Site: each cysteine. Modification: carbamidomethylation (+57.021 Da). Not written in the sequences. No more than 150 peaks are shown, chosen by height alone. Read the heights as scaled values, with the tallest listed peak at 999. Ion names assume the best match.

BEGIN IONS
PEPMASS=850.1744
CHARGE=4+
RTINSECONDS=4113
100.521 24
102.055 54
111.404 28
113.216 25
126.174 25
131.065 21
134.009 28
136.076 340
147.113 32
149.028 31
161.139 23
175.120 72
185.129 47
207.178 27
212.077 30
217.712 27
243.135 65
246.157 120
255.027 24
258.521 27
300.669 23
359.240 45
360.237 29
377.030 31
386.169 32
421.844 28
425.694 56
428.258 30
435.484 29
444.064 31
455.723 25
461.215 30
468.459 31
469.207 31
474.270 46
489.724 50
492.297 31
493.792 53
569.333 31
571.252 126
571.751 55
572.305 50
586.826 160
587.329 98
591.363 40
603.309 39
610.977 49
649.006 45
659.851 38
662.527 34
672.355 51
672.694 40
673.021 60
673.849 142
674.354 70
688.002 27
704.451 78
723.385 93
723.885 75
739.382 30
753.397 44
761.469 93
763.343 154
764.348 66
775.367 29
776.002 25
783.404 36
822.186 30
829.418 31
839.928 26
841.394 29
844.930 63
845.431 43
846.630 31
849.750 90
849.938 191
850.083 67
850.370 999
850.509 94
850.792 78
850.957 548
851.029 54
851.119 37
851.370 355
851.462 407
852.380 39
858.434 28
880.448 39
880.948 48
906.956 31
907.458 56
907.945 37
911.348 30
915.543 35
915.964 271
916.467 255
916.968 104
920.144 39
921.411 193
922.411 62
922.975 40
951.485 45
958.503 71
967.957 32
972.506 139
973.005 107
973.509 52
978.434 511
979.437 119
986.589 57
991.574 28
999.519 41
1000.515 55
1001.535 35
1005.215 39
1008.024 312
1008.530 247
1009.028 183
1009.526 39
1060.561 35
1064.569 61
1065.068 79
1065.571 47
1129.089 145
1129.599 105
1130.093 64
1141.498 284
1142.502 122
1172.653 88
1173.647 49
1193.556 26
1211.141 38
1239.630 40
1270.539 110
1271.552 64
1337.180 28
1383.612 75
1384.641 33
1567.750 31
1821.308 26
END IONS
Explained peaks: 175.12 is y1 +R, 246.16 is y2 +A, 359.24 is y3 +I, 474.27 is y4 +D, 603.31 is y5 +E, 763.34 is y6 +C, 425.69 is y7++ +S, 921.41 is y8 +A, 461.22 is y8++, 978.43 is y9 +G, 489.72 is y9++, 1141.50 is y10 +Y, 571.25 is y10++, 1270.54 is y11 +E, 1567.75 is y14 +LAL, 673.85 is b14++, 723.39 is b15++ +V, 844.93 is b17++ +NE, 880.45 is b18++ +A, 915.96 is b19++ +A, 972.51 is b20++ +L, 1008.02 is b21++ +A, 1064.57 is b22++ +L, 1129.09 is b23++ +E, 775.37 is y14-H2O++, 967.96 is y18-H2O++, 906.96 is b19-H2O++, 907.46 is b19-NH3++, 999.52 is b21-NH3++, 185.13 is internal AL, 243.14 is internal LE, 386.17 is internal NEAA, 102.06 is Imm-E, 136.08 is Imm-Y, 571.75 is y10++ M+1, 674.35 is b14++ M+1, 723.89 is b15++ M+1, 764.35 is y6 M+1, 845.43 is b17++ M+1, 880.95 is b18++ M+1, 916.47 is b19++ M+1, 916.97 is b19++ M+2, 922.41 is y8 M+1, 973.01 is b20++ M+1, 973.51 is b20++ M+2, 979.44 is y9 M+1, 1008.53 is b21++ M+1, 1009.03 is b21++ M+2, 1009.53 is b21++ M+3, 1065.07 is b22++ M+1, 1065.57 is b22++ M+2, 1129.60 is b23++ M+1, 1130.09 is b23++ M+2, 1142.50 is y10 M+1, 1271.55 is y11 M+1
Best hit: (+43.01)-VLGAHILGPGAGEMVNEAALALEYGASCEDIAR
How sure: very high, 99%
PTMs: carbamylation on the N-terminus; Calculated monoisotopic mass: 3396.6442 Da; Matched intensity: 50%; Bond coverage: 18 of 32; Species: Homo sapiens; Measured neutral mass: 3396.668 Da; Residues the ladder does not order: V1-M14, N16-E17

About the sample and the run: This one is from Homo sapiens. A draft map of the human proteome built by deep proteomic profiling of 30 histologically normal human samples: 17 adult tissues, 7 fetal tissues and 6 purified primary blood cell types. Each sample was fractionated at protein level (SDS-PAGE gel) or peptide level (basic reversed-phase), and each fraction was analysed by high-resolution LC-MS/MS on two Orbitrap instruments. Sample conditions: clinical group: histologically normal; time: adult; material: heart; extract: SDS-PAGE gel protein fractionation; method: gel fractionation, LTQ Orbitrap Velos; fraction: 09. Digested with trypsin. Precursor fragmentation: HCD.